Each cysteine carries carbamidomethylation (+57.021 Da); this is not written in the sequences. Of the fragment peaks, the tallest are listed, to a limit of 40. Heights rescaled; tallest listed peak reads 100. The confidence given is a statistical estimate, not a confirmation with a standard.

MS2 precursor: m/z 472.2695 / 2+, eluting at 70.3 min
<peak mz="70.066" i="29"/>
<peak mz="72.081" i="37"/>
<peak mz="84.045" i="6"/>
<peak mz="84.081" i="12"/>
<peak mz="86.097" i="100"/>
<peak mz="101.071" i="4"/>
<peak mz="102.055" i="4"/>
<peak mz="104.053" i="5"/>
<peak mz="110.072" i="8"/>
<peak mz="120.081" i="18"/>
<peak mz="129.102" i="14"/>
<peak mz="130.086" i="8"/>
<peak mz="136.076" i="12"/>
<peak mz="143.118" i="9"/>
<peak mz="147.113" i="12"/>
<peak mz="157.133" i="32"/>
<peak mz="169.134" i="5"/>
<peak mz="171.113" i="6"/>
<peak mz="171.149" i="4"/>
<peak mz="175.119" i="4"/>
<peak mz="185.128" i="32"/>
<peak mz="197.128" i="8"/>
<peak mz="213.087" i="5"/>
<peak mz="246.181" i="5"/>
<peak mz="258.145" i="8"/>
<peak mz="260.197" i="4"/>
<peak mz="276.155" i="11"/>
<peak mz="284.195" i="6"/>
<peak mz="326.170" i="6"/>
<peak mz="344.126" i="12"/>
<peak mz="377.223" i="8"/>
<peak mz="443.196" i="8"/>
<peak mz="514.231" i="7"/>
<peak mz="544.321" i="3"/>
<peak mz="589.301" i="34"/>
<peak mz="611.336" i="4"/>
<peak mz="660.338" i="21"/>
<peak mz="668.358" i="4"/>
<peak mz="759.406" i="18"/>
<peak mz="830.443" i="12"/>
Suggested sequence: LAVAPDMVK
Match probability: 99%
Theoretical neutral mass: 942.5208 Da | Precursor mass error: +3.8 ppm | Matched intensity: 78% | Backbone bonds with an ion: 7 of 8 | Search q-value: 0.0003 | Protein match: High molecular weight rhoptry protein 2 (RhopH2, A0A509AKZ5) | Species: Plasmodium berghei | Measured neutral mass: 942.524 Da | Order not fixed by the main ion series: P5-D6
Identified fragments:
70.066  Imm-P
72.081  Imm-V
84.081  Imm-K-NH3
86.097  Imm-L/I
104.053  Imm-M
129.102  y1-H2O
130.086  y1-NH3
143.118  int(AV-CO)
147.113  y1
157.133  a2
171.113  int(AV)
185.128  b2
213.087  int(PD)
246.181  y2
284.195  b3
344.126  int(PDM)
377.223  y3
443.196  int(PDMV)
589.301  y5
660.338  y6
759.406  y7
830.443  y8

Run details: Cleavage enzyme: trypsin. The instrument in this experiment was Q Exactive Plus.